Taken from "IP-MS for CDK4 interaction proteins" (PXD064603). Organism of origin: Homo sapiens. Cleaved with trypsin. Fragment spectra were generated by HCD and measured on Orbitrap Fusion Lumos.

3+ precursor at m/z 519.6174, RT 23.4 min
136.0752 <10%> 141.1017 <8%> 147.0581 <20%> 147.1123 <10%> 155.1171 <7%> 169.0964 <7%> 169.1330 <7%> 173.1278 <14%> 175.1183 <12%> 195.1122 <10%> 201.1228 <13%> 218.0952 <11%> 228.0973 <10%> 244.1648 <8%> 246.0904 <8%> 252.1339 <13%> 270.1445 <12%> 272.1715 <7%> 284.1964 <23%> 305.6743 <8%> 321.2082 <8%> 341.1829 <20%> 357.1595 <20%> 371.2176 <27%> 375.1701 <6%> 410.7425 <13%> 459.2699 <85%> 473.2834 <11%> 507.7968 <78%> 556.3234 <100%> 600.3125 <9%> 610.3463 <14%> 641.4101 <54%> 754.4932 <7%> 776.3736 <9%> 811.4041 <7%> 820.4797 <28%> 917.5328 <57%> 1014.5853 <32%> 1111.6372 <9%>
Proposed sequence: LSC[Propionamide]APPPPIHAINR
Assignment confidence: strong, 90%
Other candidates: none close
PTMs: propionamide on C3
Chemical formula: C69H113N21O18S
Calculated mass: 1555.8293 Da
Error: +0.7 ppm
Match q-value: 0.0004
From protein: Solute carrier family 23 member 2 (SLC23A2, Q9UGH3)
Location: 404-417
Species: Homo sapiens
Observed mass: 1555.830 Da
Matched peaks:
136.0752 <10%> [n/a] 141.1017 <8%> [internal-AP-CO] 147.0581 <20%> [n/a] 147.1123 <10%> [n/a] 155.1171 <7%> [n/a] 169.0964 <7%> [internal-AP] 169.1330 <7%> [n/a] 173.1278 <14%> [a2] 175.1183 <12%> [y1] 195.1122 <10%> [internal-PP] 201.1228 <13%> [b2] 218.0952 <11%> [internal-C[Propionamide]A-CO] 228.0973 <10%> [n/a] 244.1648 <8%> [n/a] 246.0904 <8%> [internal-C[Propionamide]A] 252.1339 <13%> [n/a] 270.1445 <12%> [n/a] 272.1715 <7%> [n/a] 284.1964 <23%> [n/a] 305.6743 <8%> [y5²⁺] 321.2082 <8%> [n/a] 341.1829 <20%> [n/a] 357.1595 <20%> [b3-H2O] 371.2176 <27%> [n/a] 375.1701 <6%> [b3] 410.7425 <13%> [y7²⁺] 459.2699 <85%> [y8²⁺] 473.2834 <11%> [y4] 507.7968 <78%> [y9²⁺] 556.3234 <100%> [y10²⁺] 600.3125 <9%> [n/a] 610.3463 <14%> [y5] 641.4101 <54%> [n/a] 754.4932 <7%> [n/a] 776.3736 <9%> [n/a] 811.4041 <7%> [n/a] 820.4797 <28%> [y7] 917.5328 <57%> [y8] 1014.5853 <32%> [y9] 1111.6372 <9%> [y10]